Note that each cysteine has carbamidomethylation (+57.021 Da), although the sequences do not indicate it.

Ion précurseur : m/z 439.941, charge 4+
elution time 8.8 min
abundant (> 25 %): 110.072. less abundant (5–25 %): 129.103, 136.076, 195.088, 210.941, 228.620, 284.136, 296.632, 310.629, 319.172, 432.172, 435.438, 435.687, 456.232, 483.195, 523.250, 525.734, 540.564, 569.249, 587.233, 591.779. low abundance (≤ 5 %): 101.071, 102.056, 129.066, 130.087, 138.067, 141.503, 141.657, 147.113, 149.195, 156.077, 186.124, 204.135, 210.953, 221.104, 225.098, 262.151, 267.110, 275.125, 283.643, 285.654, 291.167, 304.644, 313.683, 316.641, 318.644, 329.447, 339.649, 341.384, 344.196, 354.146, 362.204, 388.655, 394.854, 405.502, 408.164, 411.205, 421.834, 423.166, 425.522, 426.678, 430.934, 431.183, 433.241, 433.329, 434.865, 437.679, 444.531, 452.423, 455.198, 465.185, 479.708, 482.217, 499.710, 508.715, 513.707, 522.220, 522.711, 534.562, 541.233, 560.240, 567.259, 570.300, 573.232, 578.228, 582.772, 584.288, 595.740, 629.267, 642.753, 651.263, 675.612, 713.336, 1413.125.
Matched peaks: 262.151 is y2; 319.172 is y3; 456.232 is y4; 228.620 is y4++; 584.288 is y5; 713.336 is y6; 482.217 is y8++; 525.734 is y9++; 569.249 is y10++; 425.522 is y11+++; 444.531 is y12+++; 540.564 is y16+++; 195.088 is b2; 483.195 is b6; 310.629 is b7++; 354.146 is b8++; 522.711 is b11++; 587.233 is b12++; 651.263 is b13++; 567.259 is y5-NH3; 283.643 is y5-H2O++; 284.136 is y5-NH3++; 560.240 is y10-H2O++; 629.267 is y11-NH3++; 408.164 is b5-H2O; 465.185 is b6-H2O; 388.655 is b9-H2O++; 432.172 is b10-H2O++; 513.707 is b11-H2O++; 578.228 is b12-H2O++; 642.753 is b13-NH3++; 455.198 is a6; 435.438 is p-H2O++++; 435.687 is p-NH3++++; 225.098 is internal HS; 101.071 is immonium Q; 102.056 is immonium E; 110.072 is immonium H; 136.076 is immonium Y
Call: HGSGSGHSSSYEQHGSR
Est. probability: 99%
Modified residues: none
Explained intensity: 70%
Backbone bonds with an ion: 12 of 16
Neutral mass: 1755.735 Da
Order taken from the database: S3-S5, S10-Y11, S16-R17

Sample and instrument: Sample: Homo sapiens. Precursor fragmentation: HCD.